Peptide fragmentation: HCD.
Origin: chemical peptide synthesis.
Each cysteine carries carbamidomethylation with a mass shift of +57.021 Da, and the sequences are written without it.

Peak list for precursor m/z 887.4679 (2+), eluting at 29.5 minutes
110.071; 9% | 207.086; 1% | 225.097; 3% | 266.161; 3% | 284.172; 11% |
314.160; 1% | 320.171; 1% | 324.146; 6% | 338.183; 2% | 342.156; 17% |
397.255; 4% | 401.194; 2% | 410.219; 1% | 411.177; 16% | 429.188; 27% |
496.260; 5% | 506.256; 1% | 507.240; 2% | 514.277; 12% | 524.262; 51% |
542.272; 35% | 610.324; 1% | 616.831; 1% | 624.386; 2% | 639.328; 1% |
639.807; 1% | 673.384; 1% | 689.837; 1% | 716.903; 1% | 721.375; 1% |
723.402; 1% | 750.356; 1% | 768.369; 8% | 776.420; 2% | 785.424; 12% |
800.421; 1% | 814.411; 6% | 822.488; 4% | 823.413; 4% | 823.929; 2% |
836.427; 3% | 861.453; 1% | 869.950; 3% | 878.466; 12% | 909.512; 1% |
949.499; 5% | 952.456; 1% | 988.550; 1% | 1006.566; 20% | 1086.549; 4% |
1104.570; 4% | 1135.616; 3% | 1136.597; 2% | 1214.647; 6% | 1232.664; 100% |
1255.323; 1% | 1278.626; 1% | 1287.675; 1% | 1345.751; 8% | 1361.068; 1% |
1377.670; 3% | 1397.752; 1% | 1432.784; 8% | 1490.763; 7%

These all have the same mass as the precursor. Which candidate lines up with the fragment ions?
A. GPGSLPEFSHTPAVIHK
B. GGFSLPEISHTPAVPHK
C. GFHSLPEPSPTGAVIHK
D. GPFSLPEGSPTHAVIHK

C, which is GFHSLPEPSPTGAVIHK. Counting the matched b and y ions gives 7 for A, 3 for B, 25 for C and 7 for D.

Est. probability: 99%
Labelled peaks: 110.07 -> imm H, 207.09 -> internal HS-H2O, 225.10 -> internal HS, 266.16 -> y2-H2O, 284.17 -> y2, 314.16 -> a3, 320.17 -> internal HSL-H2O, 324.15 -> b3-H2O, 338.18 -> internal HSL, 342.16 -> b3, 397.26 -> y3, 401.19 -> a4, 411.18 -> b4-H2O, 429.19 -> b4, 514.28 -> a5, 524.26 -> b5-H2O, 542.27 -> b5, 616.83 -> y12²⁺, 624.39 -> y6, 639.33 -> b6, 639.81 -> b13²⁺, 673.38 -> y13²⁺, 716.90 -> y14²⁺, 750.36 -> b7-H2O, 768.37 -> b7, 776.42 -> y15-H2O²⁺, 785.42 -> y15²⁺, 814.41 -> b16²⁺, 822.49 -> y8, 878.47 -> p-H2O²⁺, 909.51 -> y9, 952.46 -> b9, 988.55 -> y10-H2O, 1006.57 -> y10, 1135.62 -> y11, 1214.65 -> y12-H2O, 1232.66 -> y12, 1278.63 -> b13, 1345.75 -> y13, 1377.67 -> b14, 1432.78 -> y14, 1490.76 -> b15